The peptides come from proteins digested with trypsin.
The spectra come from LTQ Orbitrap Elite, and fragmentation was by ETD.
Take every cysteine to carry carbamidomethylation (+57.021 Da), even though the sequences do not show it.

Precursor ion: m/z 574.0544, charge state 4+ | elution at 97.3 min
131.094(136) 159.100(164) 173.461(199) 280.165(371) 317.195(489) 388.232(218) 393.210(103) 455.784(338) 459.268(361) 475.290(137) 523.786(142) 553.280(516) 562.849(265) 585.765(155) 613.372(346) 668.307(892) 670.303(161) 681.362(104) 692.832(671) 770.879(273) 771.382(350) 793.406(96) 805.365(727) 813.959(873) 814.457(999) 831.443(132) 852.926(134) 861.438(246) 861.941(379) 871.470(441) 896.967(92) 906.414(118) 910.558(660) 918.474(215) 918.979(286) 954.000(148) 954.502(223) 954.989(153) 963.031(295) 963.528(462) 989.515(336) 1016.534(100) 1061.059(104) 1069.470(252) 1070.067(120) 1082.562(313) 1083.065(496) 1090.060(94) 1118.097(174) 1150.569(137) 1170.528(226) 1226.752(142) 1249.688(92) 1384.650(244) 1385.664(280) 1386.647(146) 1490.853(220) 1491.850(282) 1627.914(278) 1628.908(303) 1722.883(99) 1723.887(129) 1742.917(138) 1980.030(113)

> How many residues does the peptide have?
20 residues in total.

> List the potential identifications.
VYCIDHTYTTIRVPVAASVK
Conf.: 99%

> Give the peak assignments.
131.09 is z1, 159.10 is z3²⁺, 280.17 is c2, 317.20 is z3, 388.23 is z4, 455.78 is z9²⁺, 459.27 is z5, 475.29 is y5, 553.28 is c4, 562.85 is z11²⁺, 585.77 is c9²⁺, 613.37 is z12²⁺, 668.31 is c5, 692.83 is c11²⁺, 770.88 is c12²⁺, 771.38 is c12²⁺ isotope, 805.37 is c6, 813.96 is z15²⁺, 814.46 is z15²⁺ isotope, 871.47 is z16²⁺, 906.41 is c7, 910.56 is z9, 918.47 is c15²⁺, 918.98 is c15²⁺ isotope, 954.00 is c16²⁺, 954.50 is c16²⁺ isotope, 989.52 is c17²⁺, 1069.47 is c8, 1082.56 is c19²⁺, 1083.07 is c19²⁺ isotope, 1170.53 is c9, 1226.75 is z12+H, 1384.65 is c11, 1385.66 is c11 isotope, 1490.85 is z14+H, 1491.85 is z14+H isotope, 1627.91 is z15+H, 1628.91 is z15+H isotope